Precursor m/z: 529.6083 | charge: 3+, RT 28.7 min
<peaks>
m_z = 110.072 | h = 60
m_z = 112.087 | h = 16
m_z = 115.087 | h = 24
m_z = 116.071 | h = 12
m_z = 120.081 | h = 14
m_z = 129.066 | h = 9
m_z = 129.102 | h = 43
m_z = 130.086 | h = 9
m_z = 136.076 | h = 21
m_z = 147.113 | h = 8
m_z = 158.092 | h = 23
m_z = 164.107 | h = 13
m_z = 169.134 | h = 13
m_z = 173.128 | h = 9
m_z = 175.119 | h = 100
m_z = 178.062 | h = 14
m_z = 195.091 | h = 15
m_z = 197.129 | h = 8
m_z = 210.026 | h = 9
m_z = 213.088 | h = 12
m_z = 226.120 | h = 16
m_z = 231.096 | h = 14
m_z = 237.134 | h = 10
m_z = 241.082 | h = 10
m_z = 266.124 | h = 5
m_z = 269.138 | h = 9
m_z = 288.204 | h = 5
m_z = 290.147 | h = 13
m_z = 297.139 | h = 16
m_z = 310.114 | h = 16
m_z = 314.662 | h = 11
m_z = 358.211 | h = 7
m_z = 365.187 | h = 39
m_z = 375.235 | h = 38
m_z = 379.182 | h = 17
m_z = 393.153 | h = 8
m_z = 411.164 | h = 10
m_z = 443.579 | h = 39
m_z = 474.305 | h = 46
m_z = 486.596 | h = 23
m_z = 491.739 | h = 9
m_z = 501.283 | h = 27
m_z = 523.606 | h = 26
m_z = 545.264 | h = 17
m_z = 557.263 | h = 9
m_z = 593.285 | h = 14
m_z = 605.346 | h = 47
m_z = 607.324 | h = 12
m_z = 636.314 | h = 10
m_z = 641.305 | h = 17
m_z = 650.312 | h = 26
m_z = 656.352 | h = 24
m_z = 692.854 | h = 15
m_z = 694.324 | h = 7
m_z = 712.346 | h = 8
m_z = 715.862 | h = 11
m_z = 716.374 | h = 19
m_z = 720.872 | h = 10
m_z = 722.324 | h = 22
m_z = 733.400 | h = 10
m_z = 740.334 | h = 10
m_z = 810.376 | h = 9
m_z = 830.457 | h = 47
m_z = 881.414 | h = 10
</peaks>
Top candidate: EEGRREPQMVSLR [confident, 99%]
Precursor mass error: +2.3 ppm; Matched intensity: 52%; Backbone bonds with an ion: 10 of 12; From protein: Rhoptry kinase family protein ROP39 (BN1205_072800, V4Z9F7); Position in protein: 271-283; Taxon: Toxoplasma gondii; Measured neutral mass: 1585.803 Da; Order not shown by the fragments: G3-R5
Fragment ions: 112.087 imm(R-17); 158.092 y1-17; 175.119 y1; 226.120 int PQ; 231.096 a2; 241.082 b2-18; 288.204 y2; 314.662 b5^2; 358.211 y3-17; 375.235 y3; 379.182 b6^2; 443.579 y11^3; 474.305 y4; 486.596 y12^3; 491.739 b8^2; 523.606 parent-18^3; 557.263 b9^2; 605.346 y5; 641.305 b11-18^2; 650.312 b11^2; 656.352 y11-17^2; 716.374 y6-17; 720.872 y12-17^2; 733.400 y6; 740.334 b6-17; 830.457 y7

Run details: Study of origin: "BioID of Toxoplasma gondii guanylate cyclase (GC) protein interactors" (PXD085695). The analysed material came from Toxoplasma gondii RH. Conditions of this sample: strain: RH; material: tachyzoites (purified from human foreskin fibroblasts); treatment: biotin 160 µM; time: 18 h; medium: D10 medium on human foreskin fibroblasts; extract: streptavidin pull-down of biotinylated proteins, on-bead trypsin digest. Peptides were produced with trypsin as the protease. Measurements were performed with Q Exactive as the instrument.